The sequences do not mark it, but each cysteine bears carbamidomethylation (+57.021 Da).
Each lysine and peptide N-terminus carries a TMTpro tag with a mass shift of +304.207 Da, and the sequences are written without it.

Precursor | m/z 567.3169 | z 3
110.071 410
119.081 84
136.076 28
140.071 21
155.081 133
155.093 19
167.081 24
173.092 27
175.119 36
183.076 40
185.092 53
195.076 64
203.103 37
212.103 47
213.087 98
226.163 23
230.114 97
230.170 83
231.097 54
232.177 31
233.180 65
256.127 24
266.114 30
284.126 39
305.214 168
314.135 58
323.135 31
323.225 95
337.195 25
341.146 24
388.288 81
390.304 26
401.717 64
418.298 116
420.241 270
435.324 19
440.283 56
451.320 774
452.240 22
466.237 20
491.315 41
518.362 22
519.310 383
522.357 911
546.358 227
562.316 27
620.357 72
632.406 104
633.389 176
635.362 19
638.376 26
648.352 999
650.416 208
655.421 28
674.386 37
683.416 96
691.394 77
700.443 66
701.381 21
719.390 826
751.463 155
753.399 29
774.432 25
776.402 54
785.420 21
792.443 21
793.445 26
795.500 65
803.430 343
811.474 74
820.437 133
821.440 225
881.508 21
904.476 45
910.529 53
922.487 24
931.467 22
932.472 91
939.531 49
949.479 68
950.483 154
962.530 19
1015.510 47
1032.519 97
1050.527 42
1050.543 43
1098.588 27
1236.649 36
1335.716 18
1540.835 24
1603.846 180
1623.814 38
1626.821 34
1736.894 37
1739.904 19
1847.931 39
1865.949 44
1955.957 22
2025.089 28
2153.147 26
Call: DVEATETQAK, high, 99%
Elemental formula: C60[13C]14H124N14[15N]4O26
Calculated monoisotopic mass: 1698.9285 Da
Mass error: +0.2 ppm
Bonds covered: 9 of 9
Protein match: Transforming growth factor, beta receptor associated protein 1 (Tgfbrap1, A0A0G2JV19)
Taxon: Rattus norvegicus
What each peak is: 155.08 internal AT-18 | 173.09 internal AT | 203.10 internal TE-28 | 212.10 internal TQ-18 | 213.09 internal TE-18 | 226.16 y1^2 | 230.11 internal TQ | 231.10 internal TE | 305.21 tag ion | 420.24 b1 | 451.32 y1 | 491.32 a2 | 519.31 b2 | 522.36 y2 | 620.36 a3 | 632.41 y3-18 | 633.39 y3-17 | 648.35 b3 | 650.42 y3 | 691.39 a4 | 701.38 b4-18 | 719.39 b4 | 751.46 y4 | 792.44 a5 | 820.44 b5 | 931.47 b6-18 | 949.48 b6 | 1032.52 b7-18 | 1050.53 b7

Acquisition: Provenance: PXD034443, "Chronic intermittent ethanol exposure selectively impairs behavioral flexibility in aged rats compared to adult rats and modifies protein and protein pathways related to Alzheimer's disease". Sample from Rattus norvegicus. The sample: material: hippocampus; time: aged (70 weeks old at start); tmt mix: ethanol gavage and water gavage rats; fraction: 13. The protein sample was treated with trypsin for digestion. The spectra were recorded on Q Exactive HF.